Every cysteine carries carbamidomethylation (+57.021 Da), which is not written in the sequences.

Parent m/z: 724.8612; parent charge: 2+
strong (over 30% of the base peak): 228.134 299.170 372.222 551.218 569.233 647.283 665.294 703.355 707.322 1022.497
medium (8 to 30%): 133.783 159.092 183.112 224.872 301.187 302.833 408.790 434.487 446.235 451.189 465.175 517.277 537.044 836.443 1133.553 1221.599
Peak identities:
y3	301.187
y4	372.222
y8	836.443
y10	1022.497
y12	1221.599
b2	228.134
b3	299.170
Peptide candidates:
#1 INAQGEGMYLAGPK, probability 90%
Modified residues: none; Molecular formula: C63H101N17O20S; Calculated monoisotopic mass: 1447.7129 Da; Error: -3.5 ppm; Matched intensity: 28%; Bond coverage: 6 of 13; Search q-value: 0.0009; Stretches of unproven order: I1-N2, G5-E6, G7-L10, G12-K14

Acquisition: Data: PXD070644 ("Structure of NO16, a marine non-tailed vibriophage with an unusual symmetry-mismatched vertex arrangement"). The study's record names Vibrio anguillarum and Elsinorevirus NO16. The sample: strain: NO16; material: purified virions; extract: S-Trap trypsin digestion; genome: MH730557. Protease for the digest: trypsin. MS2 spectra: HCD, acquired on Orbitrap Exploris 240.